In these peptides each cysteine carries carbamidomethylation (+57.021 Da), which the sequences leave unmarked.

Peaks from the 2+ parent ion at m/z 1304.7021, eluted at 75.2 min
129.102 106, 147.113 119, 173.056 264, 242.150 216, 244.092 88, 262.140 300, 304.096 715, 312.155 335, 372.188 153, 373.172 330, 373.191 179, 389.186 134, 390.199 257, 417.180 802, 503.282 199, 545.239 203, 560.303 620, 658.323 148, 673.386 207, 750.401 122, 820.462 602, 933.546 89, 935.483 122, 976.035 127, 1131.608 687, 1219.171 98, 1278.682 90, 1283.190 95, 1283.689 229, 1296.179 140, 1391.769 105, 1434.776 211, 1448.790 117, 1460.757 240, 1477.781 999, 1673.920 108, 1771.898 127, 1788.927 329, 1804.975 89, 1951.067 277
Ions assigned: y1 147.113; y2 262.140; y3 390.199; y4 503.282; y5 560.303; y6 673.386; y7 820.462; y8 935.483; y10 1131.608; y18 1951.067; y18(2+) 976.035; b1 173.056; b2 304.096; b3 417.180; b4 545.239; b5 658.323; b13 1477.781; b16 1788.927; y1-H2O 129.102; y3-H2O 372.188; y3-NH3 373.172; b13-NH3 1460.757; b16-NH3 1771.898; a3 389.186; precursor-NH3(2+) 1296.179; int(IQ) 242.150; int(QD) 244.092; int(DPV) 312.155; int(MIQ) 373.191
First choice: (+43.01)-EMIQLPGARPILDPVDFLGLQDK (0.90)
Modifications: carbamylation on the N-terminus | Intensity explained: 87% | Cleavages seen: 14 of 22 | Neutral mass: 2607.390 Da | Order not fixed by the main ion series: P6-D13, P14-V15

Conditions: Origin (species): Homo sapiens. The sample: clinical group: histologically normal; time: fetal; material: testis; extract: basic reversed-phase peptide fractionation; method: basic reversed-phase fractionation, LTQ Orbitrap Elite; fraction: 01. Enzyme used for proteolysis: trypsin. Note that fragmentation was by HCD.